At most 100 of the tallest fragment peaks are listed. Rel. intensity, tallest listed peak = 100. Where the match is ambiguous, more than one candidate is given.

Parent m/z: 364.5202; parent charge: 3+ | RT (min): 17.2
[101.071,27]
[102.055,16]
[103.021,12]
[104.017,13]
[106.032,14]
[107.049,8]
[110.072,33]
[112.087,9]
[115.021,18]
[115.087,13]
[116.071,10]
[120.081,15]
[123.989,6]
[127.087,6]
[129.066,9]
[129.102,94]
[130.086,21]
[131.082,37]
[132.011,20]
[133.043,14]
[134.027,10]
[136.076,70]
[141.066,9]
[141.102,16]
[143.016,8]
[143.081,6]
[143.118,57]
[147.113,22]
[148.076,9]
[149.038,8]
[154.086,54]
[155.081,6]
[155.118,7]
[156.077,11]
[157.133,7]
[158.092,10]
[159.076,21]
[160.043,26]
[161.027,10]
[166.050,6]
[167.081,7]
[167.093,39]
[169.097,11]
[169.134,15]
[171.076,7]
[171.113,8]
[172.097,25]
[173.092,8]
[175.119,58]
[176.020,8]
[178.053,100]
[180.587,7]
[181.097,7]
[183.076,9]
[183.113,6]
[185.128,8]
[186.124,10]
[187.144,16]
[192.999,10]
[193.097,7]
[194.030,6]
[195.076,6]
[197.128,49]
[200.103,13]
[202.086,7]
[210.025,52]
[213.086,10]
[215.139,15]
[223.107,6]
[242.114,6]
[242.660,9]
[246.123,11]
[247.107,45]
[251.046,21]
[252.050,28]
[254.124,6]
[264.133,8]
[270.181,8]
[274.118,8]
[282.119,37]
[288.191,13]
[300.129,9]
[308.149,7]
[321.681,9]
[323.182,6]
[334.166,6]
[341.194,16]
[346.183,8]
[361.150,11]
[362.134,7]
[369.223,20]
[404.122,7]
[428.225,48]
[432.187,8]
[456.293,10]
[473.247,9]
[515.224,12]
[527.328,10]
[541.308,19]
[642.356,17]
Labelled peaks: {"a1": 101.07, "imm. H": 110.07, "y1-H2O": 129.10, "y1-NH3": 130.09, "imm. Y": 136.08, "y1": 147.11, "a2": 264.13, "b2-H2O": 274.12, "y5^2": 321.68, "y2-H2O": 323.18, "y2": 341.19, "b3-H2O": 361.15, "b3-NH3": 362.13, "y3": 428.23, "b4-H2O": 432.19, "y8-H2O^2": 473.25, "y4": 541.31, "y5": 642.36}
Best match: QYSATISH[Carbamidomethyl]K - 0.75
Precursor neutral mass: 1090.539 Da

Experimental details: The sample was obtained from Macrostomum lignano. Sample details: strain: DV1; material: adhesive footprints. For digestion, trypsin was used. MS/MS on Q Exactive, fragmentation by HCD.